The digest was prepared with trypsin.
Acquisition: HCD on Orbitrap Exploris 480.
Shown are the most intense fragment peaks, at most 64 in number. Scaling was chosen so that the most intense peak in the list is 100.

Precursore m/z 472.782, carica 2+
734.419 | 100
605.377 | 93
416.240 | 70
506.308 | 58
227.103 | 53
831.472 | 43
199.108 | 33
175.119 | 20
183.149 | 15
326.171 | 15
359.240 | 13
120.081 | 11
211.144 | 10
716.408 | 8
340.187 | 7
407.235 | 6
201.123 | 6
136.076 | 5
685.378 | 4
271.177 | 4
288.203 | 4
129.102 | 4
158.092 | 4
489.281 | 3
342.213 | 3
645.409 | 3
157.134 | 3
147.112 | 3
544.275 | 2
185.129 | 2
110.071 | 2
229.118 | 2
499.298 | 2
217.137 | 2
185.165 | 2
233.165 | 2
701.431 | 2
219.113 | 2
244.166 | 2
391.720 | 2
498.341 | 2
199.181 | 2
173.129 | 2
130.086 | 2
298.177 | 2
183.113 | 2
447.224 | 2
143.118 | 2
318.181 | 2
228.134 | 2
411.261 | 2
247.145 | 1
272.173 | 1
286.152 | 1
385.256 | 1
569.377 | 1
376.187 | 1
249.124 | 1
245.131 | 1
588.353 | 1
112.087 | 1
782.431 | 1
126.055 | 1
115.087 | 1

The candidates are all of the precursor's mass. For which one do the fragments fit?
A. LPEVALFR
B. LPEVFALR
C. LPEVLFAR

LPEVFALR, candidate B.

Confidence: 0.99
Peaks accounted for:
734.419: y6
605.377: y5
416.240: y7++
506.308: y4
227.103: internal PE
831.472: y7
199.108: internal PE-CO
175.119: y1
183.149: a2
326.171: internal PEV
359.240: y3
120.081: immonium F
211.144: b2
716.408: y6-H2O
340.187: b3
407.235: y7-H2O++
201.123: internal EV-CO
271.177: y2-NH3
288.203: y2
158.092: y1-NH3
489.281: y4-NH3
342.213: y3-NH3
157.134: internal AL-CO
544.275: internal PEVFA
185.129: internal AL
229.118: internal EV
219.113: internal FA
447.224: internal EVFA
318.181: internal VFA
247.145: internal VF
376.187: internal EVF
588.353: y5-NH3
112.087: immonium R-NH3